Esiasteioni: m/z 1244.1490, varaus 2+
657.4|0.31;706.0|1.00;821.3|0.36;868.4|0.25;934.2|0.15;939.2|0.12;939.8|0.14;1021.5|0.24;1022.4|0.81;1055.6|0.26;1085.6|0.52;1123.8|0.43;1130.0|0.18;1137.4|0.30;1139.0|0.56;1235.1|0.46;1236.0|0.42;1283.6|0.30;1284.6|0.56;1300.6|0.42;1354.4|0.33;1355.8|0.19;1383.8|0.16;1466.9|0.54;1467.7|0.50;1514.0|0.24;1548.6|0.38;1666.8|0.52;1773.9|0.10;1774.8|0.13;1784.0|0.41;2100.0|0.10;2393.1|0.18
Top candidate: IPAVLYGPGAETLALSIDTTDLEK 0.90
Mods: none
Formula: C112H183N25O38
Precursor mass error: -12.9 ppm
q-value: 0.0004
Species: Desulfococcus multivorans
Neutral mass: 2486.283 Da
Fragment assignments:
| m/z | ion |
|---|---|
| 657.4 | b6 |
| 706.0 | y6 |
| 821.3 | y7 |
| 868.4 | b9 |
| 934.2 | y8 |
| 939.8 | b10 |
| 1021.5 | y9 |
| 1130.0 | y22-18^2 |
| 1139.0 | y22^2 |
| 1235.1 | parent-18^2 |
| 1466.9 | b15 |
| 1467.7 | b15+i |
| 1548.6 | y14 |
| 1666.8 | b17 |
| 1773.9 | y17 |
| 1774.8 | y17+i |

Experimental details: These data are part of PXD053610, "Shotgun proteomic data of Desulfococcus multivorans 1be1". Sample organism: Desulfococcus multivorans DSM 2059. Sample details: strain: 1be1 (DSM 2059); material: cells; extract: whole-cell lysate, tryptic digest (soluble proteins, shotgun). Digestion of the proteins employed trypsin. Which instrument? Bruker Daltonics amaZon series. Low-resolution MS/MS; allow 0.5 m/z on fragment masses.